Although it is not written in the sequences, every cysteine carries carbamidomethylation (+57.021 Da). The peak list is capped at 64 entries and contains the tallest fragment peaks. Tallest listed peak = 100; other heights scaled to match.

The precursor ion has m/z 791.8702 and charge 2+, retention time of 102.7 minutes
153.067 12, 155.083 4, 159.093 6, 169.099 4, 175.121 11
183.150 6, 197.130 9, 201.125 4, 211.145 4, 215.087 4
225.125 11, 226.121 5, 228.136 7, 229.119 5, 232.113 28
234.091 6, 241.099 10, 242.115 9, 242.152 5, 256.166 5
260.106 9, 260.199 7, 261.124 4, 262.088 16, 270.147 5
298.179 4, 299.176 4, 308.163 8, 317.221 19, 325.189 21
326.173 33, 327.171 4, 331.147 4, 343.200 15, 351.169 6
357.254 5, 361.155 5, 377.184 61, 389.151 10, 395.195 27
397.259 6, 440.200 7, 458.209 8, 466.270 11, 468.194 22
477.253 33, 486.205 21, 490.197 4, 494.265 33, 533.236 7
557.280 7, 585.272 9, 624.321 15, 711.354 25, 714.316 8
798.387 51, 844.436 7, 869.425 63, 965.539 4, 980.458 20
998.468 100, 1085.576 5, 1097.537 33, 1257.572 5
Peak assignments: y2 at 260.199, y3 at 317.221, y4 at 477.253, y5 at 624.321, y6 at 711.354, y7 at 798.387, y8 at 869.425, y9 at 998.468, y10 at 1097.537, y11 at 1257.572, b2 at 225.125, b3 at 326.173, b4 at 486.205, b5 at 585.272, b6 at 714.316, y9-18 at 980.458, b3-18 at 308.163, b4-18 at 468.194, a2 at 197.130, a3 at 298.179, a4 at 458.209, a5 at 557.280, int VE-28 at 201.125, int VE at 229.119, int CV-28 at 232.113, int TC-28 at 234.091, int CV at 260.106, int TC at 262.088, int CGL at 331.147, int TCV at 361.155, int CVE at 389.151, int TCVE at 490.197
Possible identities:
* [-17.0265]-QLTCVEASSFCGLK, confident, 99%
Mods: cyclisation to pyroglutamate on the N-terminus
Formula: C67H107N17O23S2
Bond coverage: 11 of 13
Measured neutral mass: 1581.726 Da
Residues whose order the peaks leave open: Q1-L2, L13-K14

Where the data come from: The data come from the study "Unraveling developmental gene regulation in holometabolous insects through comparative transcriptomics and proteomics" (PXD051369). The sample material stems from Bombyx mori. Conditions of this sample: material: whole animal; time: egg, freshly laid (white); stage: egg. The digesting enzyme was trypsin. Instrument used: Orbitrap Exploris 480. Fragmentation used: HCD.